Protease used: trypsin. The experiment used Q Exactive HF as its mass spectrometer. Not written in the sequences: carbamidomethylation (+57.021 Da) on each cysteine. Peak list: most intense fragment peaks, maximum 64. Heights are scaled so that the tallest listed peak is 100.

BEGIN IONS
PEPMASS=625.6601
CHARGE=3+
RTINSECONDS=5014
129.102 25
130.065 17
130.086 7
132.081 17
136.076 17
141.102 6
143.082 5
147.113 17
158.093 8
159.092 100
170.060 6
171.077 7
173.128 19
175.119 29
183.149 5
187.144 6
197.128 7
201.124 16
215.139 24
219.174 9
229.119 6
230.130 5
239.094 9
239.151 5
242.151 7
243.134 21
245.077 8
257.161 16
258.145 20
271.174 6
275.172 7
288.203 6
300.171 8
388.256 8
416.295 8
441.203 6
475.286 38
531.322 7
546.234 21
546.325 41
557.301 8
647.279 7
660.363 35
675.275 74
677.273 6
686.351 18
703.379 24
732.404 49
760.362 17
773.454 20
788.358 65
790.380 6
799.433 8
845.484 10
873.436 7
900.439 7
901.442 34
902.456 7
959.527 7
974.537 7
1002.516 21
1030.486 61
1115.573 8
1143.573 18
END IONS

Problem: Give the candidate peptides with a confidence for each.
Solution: ERMEEILELWASLQK
Match probability: 99%

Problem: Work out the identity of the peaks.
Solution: 147.113 [y1+], 275.172 [y2+], 388.256 [y3+], 475.286 [y4+], 546.325 [y5+], 732.404 [y6+], 845.484 [y7+], 974.537 [y8+], 546.234 [b4+], 675.275 [b5+], 788.358 [b6+], 901.442 [b7+], 1030.486 [b8+], 1143.573 [b9+], 129.102 [y1-H2O+], 130.086 [y1-NH3+], 257.161 [y2-H2O+], 258.145 [y2-NH3+], 647.279 [a5+], 760.362 [a6+], 1115.573 [a9+], 173.128 [internal SL-CO], 201.124 [internal SL], 215.139 [internal EI-CO], 242.151 [internal LQ], 243.134 [internal EI], 300.171 [internal LW], 159.092 [Imm-W]

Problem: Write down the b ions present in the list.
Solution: b4, b5, b6, b7, b8 and b9.

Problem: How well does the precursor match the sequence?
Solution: Against the calculated m/z of 625.6609, the error is -1.2 ppm.

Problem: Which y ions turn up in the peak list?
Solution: y1, y2, y3, y4, y5, y6, y7 and y8.

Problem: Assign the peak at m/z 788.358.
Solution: The ion b6+ gives the peak at m/z 788.358; it corresponds to the first 6 residues (ERMEEI), charge 1+.